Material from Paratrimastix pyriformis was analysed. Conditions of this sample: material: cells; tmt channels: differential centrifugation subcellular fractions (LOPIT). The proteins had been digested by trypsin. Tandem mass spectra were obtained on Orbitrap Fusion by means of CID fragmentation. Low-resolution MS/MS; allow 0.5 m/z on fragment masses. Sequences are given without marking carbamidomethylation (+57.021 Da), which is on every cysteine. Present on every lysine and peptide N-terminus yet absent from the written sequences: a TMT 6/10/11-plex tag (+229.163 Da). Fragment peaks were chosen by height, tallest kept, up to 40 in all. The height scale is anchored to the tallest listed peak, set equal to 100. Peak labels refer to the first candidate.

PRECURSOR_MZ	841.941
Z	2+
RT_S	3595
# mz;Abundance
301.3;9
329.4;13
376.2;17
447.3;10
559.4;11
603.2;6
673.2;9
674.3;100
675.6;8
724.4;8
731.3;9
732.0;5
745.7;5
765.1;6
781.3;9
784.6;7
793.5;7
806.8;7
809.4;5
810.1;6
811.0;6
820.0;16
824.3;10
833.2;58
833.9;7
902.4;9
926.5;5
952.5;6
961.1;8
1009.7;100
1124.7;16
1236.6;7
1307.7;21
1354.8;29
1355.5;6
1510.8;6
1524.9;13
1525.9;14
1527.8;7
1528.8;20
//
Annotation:
a1	301.3
b1	329.4
y1	376.2
y2	447.3
b3	559.4
b4	674.3
y5	724.4
b5	731.3
y6	781.3
p-H2O++	833.2
b7	902.4
y8	952.5
y9	1009.7
y10	1124.7
b12	1307.7
y12	1354.8
Ranked matches:
- VTEDGNGGGGYAK - 0.99
Elemental formula: C66[13C]8H117N17[15N]2O25
Monoisotopic mass: 1681.8677 Da
Share of listed intensity explained: 68%
Source protein: NAD(P) transhydrogenase, mitochondrial (PAPYR_8461, B0F474)
Protein positions: 757-769
Taxon: Paratrimastix pyriformis
Peptide ends: one end was not made by the enzyme
Stretches of unproven order: T2-E3, N6-G7, G9-Y11